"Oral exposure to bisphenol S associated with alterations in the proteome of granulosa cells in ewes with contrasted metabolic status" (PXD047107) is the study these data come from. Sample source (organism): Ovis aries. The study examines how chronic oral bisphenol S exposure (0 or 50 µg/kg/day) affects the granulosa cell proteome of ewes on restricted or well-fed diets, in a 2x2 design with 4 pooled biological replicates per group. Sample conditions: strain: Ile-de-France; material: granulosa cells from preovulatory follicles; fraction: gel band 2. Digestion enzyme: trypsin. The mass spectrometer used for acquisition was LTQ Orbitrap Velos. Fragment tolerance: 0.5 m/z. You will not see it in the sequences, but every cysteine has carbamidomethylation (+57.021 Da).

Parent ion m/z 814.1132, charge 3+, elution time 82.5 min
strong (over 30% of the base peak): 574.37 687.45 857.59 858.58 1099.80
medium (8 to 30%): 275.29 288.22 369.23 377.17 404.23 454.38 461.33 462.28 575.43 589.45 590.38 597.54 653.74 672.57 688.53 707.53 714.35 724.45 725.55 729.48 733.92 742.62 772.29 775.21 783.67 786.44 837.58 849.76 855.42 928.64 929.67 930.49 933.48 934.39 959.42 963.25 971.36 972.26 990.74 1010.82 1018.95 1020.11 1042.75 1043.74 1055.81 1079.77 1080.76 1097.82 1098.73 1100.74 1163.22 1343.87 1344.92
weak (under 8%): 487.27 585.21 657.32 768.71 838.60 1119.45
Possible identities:
1) ELSGLGNALKNPFGNAGLLLGEAGK (firm)
Modified residues: none; Formula: C108H178N30O34; Calculated mass: 2439.3122 Da; Error: +2.3 ppm; Order not shown by the fragments: E1-L2, S3-L5, G6-L9, P12-G14, G17-L18, G24-K25
Interpreted peaks: [(275.29, "y(3)"), (369.23, "b(4)-18"), (404.23, "y(4)"), (461.33, "y(5)"), (462.28, "y(5) 13C"), (574.37, "y(6)"), (575.43, "y(6) 13C"), (672.57, "y(14)^2+"), (687.45, "y(7)"), (688.53, "y(7) 13C"), (724.45, "b(8)-18"), (729.48, "y(15)^2+"), (837.58, "b(9)-18"), (855.42, "b(9)"), (857.59, "y(9)"), (858.58, "y(9) 13C"), (928.64, "y(10)"), (971.36, "y(20)^2+"), (990.74, "b(20)^2+"), (1042.75, "y(11)"), (1043.74, "y(11) 13C"), (1097.82, "b(11)"), (1098.73, "b(11) 13C"), (1099.80, "y(23)^2+"), (1119.45, "b(23)^2+"), (1343.87, "y(14)"), (1344.92, "y(14) 13C")]